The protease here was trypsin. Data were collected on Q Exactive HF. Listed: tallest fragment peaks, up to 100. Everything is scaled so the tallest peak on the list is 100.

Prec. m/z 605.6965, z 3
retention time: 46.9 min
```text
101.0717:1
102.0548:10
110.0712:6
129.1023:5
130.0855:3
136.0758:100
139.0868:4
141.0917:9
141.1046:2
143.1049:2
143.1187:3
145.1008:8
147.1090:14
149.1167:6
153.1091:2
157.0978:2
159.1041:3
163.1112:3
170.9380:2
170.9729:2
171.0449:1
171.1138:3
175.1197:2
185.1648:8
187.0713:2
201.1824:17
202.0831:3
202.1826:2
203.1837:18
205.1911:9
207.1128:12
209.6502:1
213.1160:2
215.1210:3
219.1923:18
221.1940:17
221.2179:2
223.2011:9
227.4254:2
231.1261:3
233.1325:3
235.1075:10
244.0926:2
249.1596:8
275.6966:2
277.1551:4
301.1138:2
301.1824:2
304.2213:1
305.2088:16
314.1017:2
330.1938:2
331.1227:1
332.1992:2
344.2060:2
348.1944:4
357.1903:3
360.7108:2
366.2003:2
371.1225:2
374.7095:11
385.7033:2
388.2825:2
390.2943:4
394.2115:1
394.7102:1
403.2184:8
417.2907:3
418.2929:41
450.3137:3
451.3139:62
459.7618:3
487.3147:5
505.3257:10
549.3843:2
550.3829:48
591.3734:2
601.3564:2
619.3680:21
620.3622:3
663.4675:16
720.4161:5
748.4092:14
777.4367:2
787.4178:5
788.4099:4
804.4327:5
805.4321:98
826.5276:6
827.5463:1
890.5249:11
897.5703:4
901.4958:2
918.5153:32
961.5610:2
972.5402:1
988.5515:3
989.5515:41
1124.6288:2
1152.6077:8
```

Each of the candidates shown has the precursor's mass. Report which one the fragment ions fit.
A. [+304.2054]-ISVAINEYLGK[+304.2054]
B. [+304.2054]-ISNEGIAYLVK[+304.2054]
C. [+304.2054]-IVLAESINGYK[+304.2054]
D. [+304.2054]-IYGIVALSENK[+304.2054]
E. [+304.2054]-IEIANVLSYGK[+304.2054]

Candidate B.

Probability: 0.99
Fragment annotation: immonium E = 102.05, immonium Y = 136.08, internal GI-CO = 143.12, internal GI = 171.11, internal EG = 187.07, internal SN = 202.08, internal AY-CO = 207.11, internal AY = 235.11, internal NE = 244.09, internal YL-CO = 249.16, y2 2+ = 275.70, internal YL = 277.16, internal NEG = 301.11, cleaved tag = 305.21, internal SNE = 331.12, b1 = 418.29, y1 = 451.31, b2-H2O = 487.31, b2 = 505.33, y2 = 550.38, a3 = 591.37, b3-H2O = 601.36, b3 = 619.37, y3 = 663.47, a4 = 720.42, b4 = 748.41, a5 = 777.44, b5-H2O = 787.42, b5-NH3 = 788.41, b5 = 805.43, y4 = 826.53, a6 = 890.52, y5 = 897.57, b6-NH3 = 901.50, b6 = 918.52, a7 = 961.56, b7 = 989.55, b8 = 1152.61